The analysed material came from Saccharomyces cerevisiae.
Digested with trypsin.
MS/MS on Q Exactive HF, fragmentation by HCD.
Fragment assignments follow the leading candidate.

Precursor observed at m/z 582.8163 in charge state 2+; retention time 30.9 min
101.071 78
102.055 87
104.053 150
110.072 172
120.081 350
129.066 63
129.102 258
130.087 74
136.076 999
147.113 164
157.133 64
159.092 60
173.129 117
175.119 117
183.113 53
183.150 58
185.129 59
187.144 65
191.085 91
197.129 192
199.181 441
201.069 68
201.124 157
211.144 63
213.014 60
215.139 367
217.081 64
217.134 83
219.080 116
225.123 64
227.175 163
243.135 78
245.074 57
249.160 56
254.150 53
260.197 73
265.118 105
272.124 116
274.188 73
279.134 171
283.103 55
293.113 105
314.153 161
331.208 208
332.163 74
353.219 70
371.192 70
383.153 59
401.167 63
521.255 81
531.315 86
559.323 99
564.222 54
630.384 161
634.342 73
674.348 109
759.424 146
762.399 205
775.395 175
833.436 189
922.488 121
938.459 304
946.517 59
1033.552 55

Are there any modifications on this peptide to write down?
No reportable modification.

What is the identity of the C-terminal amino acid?
That is arginine (R).

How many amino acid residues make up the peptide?
Number of residues: 10.

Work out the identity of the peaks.
175.119 [y1], 274.188 [y2], 331.208 [y3], 559.323 [y5], 674.348 [y6], 775.395 [y7], 938.459 [y8], 227.175 [b2], 199.181 [a2], 272.124 [internal DGV], 401.167 [internal DIDG], 136.076 [immonium Y]

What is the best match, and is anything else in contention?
{"LLYTDIDGVR": 0.99}

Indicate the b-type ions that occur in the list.
b2.

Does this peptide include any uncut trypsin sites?
It has none.

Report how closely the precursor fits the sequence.
The theoretical value, m/z 582.8166, yields a relative error of -0.5 ppm.